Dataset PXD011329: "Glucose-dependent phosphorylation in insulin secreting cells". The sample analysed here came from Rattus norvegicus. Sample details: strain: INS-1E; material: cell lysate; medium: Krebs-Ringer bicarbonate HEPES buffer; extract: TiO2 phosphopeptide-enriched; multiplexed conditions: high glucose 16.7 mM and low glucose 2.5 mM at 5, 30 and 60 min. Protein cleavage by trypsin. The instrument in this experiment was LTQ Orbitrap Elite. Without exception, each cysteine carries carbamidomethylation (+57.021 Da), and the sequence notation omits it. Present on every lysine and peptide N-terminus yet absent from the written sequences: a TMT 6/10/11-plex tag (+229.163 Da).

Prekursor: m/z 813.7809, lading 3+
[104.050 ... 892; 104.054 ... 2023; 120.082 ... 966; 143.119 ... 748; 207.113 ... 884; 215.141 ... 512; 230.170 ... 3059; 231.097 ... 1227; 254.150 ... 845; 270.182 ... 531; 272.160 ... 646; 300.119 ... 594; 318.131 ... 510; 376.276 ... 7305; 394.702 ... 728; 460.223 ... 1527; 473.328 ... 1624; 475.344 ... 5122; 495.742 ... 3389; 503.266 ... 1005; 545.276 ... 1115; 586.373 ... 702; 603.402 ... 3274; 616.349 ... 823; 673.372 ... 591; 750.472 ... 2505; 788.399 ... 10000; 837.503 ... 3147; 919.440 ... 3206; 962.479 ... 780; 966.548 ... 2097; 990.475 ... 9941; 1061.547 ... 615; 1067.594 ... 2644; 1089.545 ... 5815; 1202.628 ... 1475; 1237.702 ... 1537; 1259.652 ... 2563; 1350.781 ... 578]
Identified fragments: 788.399 [b6], 990.475 [b8], 376.276 [y1], 1089.545 [b9], 475.344 [y2], 603.402 [y3], 919.440 [b7], 837.503 [y5], 230.170 [tag ion], 1067.594 [y7], 1259.652 [b11], 750.472 [y4], 966.548 [y6], 104.054 [immonium M], 1237.702 [y9], 1202.628 [b10], 231.097 [TE internal], 503.266 [b3], 120.082 [immonium F], 254.150 [GIT-18 internal], 616.349 [b4], 962.479 [a8], 586.373 [y3-17], 272.160 [GIT internal], 1061.547 [a9], 300.119 [TES-18 internal], 673.372 [b5], 1350.781 [y10], 270.182 [VLG internal], 215.141 [IT internal], 318.131 [TES internal]
Peptide candidates: {"EGSIGDMAVLGITESFQVK": 0.99}
Chemical formula: C102[13C]8H181N23[15N]2O34S; Calculated mass: 2438.3133 Da; Error: +3.1 ppm; Bonds covered: 16 of 18; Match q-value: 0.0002; Protein match: T-complex protein 1 subunit beta (Cct2, Q5XIM9); Species: Rattus norvegicus; Neutral mass: 2438.321 Da